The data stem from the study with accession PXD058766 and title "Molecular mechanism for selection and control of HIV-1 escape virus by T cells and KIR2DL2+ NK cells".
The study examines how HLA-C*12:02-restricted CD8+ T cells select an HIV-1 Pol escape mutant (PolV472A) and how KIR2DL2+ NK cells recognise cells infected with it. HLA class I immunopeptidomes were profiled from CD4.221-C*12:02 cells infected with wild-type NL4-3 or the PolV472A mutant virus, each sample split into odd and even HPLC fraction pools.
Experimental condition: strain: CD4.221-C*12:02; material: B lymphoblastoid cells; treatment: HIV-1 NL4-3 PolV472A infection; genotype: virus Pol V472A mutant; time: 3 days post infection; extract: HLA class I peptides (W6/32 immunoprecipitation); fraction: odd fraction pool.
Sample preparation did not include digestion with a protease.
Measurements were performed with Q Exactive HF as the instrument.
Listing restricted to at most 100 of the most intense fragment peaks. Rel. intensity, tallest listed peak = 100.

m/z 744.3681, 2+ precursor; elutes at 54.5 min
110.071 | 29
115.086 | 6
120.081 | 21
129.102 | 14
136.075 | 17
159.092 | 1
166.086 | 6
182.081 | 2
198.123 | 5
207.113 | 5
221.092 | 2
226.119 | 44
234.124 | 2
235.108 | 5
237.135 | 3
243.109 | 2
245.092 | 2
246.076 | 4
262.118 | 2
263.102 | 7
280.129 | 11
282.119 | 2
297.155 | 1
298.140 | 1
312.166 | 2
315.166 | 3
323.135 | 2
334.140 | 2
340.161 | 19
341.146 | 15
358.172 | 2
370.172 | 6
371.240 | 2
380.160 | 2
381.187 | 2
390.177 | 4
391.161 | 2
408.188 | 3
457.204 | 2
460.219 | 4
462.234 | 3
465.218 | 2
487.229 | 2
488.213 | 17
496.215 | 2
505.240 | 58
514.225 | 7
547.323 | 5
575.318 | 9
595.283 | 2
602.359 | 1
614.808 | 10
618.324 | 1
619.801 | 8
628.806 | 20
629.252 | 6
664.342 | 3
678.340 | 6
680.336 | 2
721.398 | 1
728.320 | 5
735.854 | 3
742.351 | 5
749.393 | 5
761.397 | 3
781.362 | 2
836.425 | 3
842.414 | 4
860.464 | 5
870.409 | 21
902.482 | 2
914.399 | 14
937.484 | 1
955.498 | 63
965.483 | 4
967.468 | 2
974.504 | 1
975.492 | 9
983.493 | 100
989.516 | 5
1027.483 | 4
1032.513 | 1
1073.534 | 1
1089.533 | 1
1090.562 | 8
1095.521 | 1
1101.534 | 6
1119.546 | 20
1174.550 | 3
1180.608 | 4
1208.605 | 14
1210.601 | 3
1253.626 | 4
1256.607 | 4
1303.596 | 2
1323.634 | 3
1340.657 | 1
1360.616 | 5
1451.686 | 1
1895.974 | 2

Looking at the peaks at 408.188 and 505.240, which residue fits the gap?
That is a gap of 97.052, so it matches proline (P) (residue mass 97.053).

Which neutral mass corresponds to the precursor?
Result 1486.722 Da; calc: (m/z − 1.00728) × 2.

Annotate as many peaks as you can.
166.086 y1+, 280.129 y2+, 408.188 y3+, 505.240 y4+, 618.324 y5+, 902.482 y7+, 989.516 y8+, 1090.562 y9+, 1253.626 y10+, 1340.657 y11+, 235.108 b2+, 742.351 b6+, 870.409 b7+, 983.493 b8+, 1208.605 b10+, 262.118 y2-H2O+, 263.102 y2-NH3+, 390.177 y3-H2O+, 391.161 y3-NH3+, 487.229 y4-H2O+, 488.213 y4-NH3+, 1073.534 y9-NH3+, 1323.634 y11-NH3+, 380.160 b3-H2O+, 965.483 b8-H2O+, 207.113 a2+, 370.172 a3+, 842.414 a7+, 955.498 a8+, 1180.608 a10+, 735.854 prec-NH3++, 198.123 internal PQ-CO, 226.119 internal PQ, 243.109 internal QN, 340.161 internal PQN, 120.081 F immonium, 136.075 Y immonium

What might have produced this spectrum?
FSYTSRQIPQNF
Probability correct: 0.99

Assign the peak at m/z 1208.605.
The signal at m/z 1208.605 is annotated b10+: the first 10 residues (FSYTSRQIPQ), charge 1+.

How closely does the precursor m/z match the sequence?
Computed m/z 744.3675, giving +0.8 ppm error.